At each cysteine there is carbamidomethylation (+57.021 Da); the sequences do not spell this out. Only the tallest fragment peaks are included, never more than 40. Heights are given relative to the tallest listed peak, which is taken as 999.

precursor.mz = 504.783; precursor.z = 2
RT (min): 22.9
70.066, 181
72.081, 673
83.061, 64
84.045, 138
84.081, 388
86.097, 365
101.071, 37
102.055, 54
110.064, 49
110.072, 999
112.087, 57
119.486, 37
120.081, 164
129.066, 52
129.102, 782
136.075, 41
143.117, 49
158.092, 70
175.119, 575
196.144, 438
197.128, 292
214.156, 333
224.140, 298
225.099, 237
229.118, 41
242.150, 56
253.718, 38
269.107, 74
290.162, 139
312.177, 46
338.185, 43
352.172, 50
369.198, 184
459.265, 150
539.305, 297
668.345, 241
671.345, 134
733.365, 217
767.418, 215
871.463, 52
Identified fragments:
  72.081 immonium V
  84.045 immonium E-H2O
  86.097 immonium L/I
  101.071 a1
  102.055 immonium E
  110.072 immonium H
  112.087 immonium R-NH3
  158.092 y1-NH3
  175.119 y1
  214.156 a2
  224.140 b2-H2O
  229.118 internal-VE
  242.150 b2
  312.177 y2
  352.172 y3-NH3
  369.198 y3
  539.305 y5
  668.345 y6
  767.418 y7
Top hit: QLVEGIGHR
Confidence: firm, 99%
Mods: none | Molecular formula: C43H73N15O13 | Backbone bonds with an ion: 6 of 8

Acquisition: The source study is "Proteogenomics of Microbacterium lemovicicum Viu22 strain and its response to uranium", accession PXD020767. Source species: Microbacterium sp. LEw-1055. Sample details: strain: Viu22. Digestion of the proteins employed trypsin. Instrument = Q Exactive HF.